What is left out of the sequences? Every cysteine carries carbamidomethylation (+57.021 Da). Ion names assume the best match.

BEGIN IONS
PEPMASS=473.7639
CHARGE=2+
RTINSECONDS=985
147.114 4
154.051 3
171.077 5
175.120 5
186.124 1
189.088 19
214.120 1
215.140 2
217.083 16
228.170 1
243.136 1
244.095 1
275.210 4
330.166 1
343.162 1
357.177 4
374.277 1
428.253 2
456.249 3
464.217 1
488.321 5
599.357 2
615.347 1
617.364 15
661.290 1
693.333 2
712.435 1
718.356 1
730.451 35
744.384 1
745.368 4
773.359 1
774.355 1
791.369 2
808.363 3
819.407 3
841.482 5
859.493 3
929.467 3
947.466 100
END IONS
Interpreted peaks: 147.114 y(1), 186.124 NV-28 internal, 189.088 a(2), 214.120 NV internal, 215.140 EI-28 internal, 217.083 b(2), 228.170 VK internal, 243.136 EI internal, 244.095 EN internal, 275.210 y(2), 330.166 b(3), 343.162 ENV internal, 357.177 IEN internal, 374.277 y(3), 456.249 IENV internal, 488.321 y(4), 599.357 y(5)-18, 617.364 y(5), 712.435 y(6)-18, 730.451 y(6), 841.482 y(7)-18, 859.493 y(7)
Possible sequences:
#1 SEIENVKK (99%)
Modified residues: none | Calculated monoisotopic mass: 945.5131 Da | Matched intensity: 48% | Backbone bonds with an ion: 7 of 7 | Protein match: Keratin, type II cytoskeletal 71 (KRT71, Q3SY84) | Species: Homo sapiens

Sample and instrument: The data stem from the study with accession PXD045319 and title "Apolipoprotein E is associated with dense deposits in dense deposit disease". Source species: Homo sapiens. FFPE kidney sections; glomeruli laser-microdissected, heat-extracted in Tris/zwittergent, reduced (TCEP), alkylated, trypsin/LysC digested; nanoLC C18 80-min gradient, DDA on Orbitrap Exploris 480 or Q Exactive HF. Sample conditions: material: laser-microdissected glomeruli (FFPE kidney biopsy); clinical group: dense deposit disease. Cleaved with trypsin.